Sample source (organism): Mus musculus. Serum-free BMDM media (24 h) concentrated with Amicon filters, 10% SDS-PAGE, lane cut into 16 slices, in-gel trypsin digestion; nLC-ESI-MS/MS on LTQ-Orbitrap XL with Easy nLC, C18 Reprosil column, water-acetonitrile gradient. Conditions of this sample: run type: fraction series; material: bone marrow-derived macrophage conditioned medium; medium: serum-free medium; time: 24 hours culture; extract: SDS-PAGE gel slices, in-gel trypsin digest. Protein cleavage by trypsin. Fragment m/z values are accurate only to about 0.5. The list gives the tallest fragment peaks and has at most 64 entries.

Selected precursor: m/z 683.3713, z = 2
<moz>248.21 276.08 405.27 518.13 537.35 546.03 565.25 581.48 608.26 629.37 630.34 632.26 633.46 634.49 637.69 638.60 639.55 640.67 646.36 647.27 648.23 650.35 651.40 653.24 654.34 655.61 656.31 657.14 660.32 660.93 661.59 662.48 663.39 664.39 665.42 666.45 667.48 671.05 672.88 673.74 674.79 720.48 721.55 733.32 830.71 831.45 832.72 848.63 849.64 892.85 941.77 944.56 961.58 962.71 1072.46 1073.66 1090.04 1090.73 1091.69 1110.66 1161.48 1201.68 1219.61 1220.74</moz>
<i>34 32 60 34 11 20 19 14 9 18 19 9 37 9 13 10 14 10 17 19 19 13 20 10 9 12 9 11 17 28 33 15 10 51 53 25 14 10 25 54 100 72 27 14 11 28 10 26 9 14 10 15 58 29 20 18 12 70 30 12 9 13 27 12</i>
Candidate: [+57.0215]-FAELQSPNKFK
P(correct): 85%
Competing matches: anything else (15%)
Molecular formula: C63H96N16O18; Bonds covered: 9 of 10; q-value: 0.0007; Protein: Cytosolic non-specific dipeptidase (Cndp2, Q9D1A2); Protein positions: 365-375; Measured neutral mass: 1364.728 Da
Marked peaks: 248.21 = a2 | 276.08 = b2 | 405.27 = b3 | 518.13 = b4 | 546.03 = y9 2+ | 581.48 = y10 2+ | 629.37 = b5-NH3 | 633.46 = y5 | 634.49 = y5 isotope | 646.36 = b5 | 674.79 = precursor-H2O 2+ | 720.48 = y6 | 721.55 = y6 isotope | 733.32 = b6 | 831.45 = y7-NH3 | 848.63 = y7 | 849.64 = y7 isotope | 944.56 = b8 | 961.58 = y8 | 962.71 = y8 isotope | 1072.46 = b9 | 1090.73 = y9 | 1091.69 = y9 isotope | 1161.48 = y10 | 1201.68 = b10-H2O | 1219.61 = b10 | 1220.74 = b10 isotope